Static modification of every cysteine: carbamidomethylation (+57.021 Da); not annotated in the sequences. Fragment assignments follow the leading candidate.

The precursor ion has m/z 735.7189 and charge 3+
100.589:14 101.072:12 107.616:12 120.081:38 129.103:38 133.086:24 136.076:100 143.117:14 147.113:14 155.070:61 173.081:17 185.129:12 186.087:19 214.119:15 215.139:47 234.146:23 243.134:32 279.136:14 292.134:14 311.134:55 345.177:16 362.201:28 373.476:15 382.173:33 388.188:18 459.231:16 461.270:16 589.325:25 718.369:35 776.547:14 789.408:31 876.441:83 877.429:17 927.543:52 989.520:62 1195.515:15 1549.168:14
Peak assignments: {"y1 +K": 147.113, "y2 +S": 234.146, "y3 +Q": 362.201, "y4 +V": 461.270, "y5 +Q": 589.325, "y6 +E": 718.369, "y7 +A": 789.408, "y8 +S": 876.441, "y9 +L": 989.520, "b2 +EL": 243.134, "y1-H2O": 129.103, "y3-NH3": 345.177, "b3-H2O": 388.188, "a2": 215.139, "internal-AL": 185.129, "internal-NA": 186.087, "internal-VN": 214.119, "imm(Q)": 101.072, "imm(Y)": 136.076}
Proposed peptides:
- ELYADALVNAGVLSAEQVQSK (almost certain)
Mods: none | Formula: C96H157N25O34 | Monoisotopic mass: 2204.1325 Da | Precursor mass error: +1.1 ppm | Explained intensity: 59% | Neutral mass: 2204.135 Da | Stretches of unproven order: E1-L2, Y3-V12

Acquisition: Protease: trypsin. MS instrument: Orbitrap Fusion. Processing: isotope clusters collapsed and converted to charge 1; other peaks left as measured.